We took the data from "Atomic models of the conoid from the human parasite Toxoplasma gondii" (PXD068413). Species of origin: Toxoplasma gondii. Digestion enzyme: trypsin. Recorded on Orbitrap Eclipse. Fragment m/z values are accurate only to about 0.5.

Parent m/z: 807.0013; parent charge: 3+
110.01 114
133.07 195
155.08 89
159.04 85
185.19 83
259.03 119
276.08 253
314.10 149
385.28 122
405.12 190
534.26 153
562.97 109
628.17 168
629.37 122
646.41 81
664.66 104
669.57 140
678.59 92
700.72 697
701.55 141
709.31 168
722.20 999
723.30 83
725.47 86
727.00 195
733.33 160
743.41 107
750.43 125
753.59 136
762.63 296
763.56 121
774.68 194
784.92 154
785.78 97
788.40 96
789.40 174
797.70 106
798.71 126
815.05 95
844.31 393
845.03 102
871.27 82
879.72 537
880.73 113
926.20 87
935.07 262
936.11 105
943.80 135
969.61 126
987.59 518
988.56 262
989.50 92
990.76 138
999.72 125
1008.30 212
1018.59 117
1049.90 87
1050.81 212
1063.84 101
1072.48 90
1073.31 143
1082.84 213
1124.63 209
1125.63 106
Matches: {"DC(cam)EEQAYADNVHPFDQDTHK": "high, 99%"}
Modifications: carbamidomethylation on C2 | Calculated monoisotopic mass: 2417.9819 Da | Error: +0.1 ppm | Explained intensity: 40% | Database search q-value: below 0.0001 | Protein match: Cathepsin B (TGME49_249670, A0A125YP92) | Location: 416-435 | Protein's organism: Toxoplasma gondii | Neutral mass: 2417.982 Da | Order taken from the database: D1-C2, N10-V11, P13-F14, D15-D17, T18-K20
Annotation:
ion	m/z
imm H	110.01
b2	276.08
y3	385.28
b3	405.12
b4	534.26
y9^2 or y14^3	562.97
y11^2	669.57
y6-H2O	725.47
y12^2	727.00
b6	733.33
y6	743.41
y13^2	762.63
y14^2	844.31
y15^2	879.72
y16^2	943.80
y8-H2O	969.61
y8	987.59
y8 isotope	988.56
y17^2	1008.30
y18^2	1072.48
y9	1124.63
y9 isotope	1125.63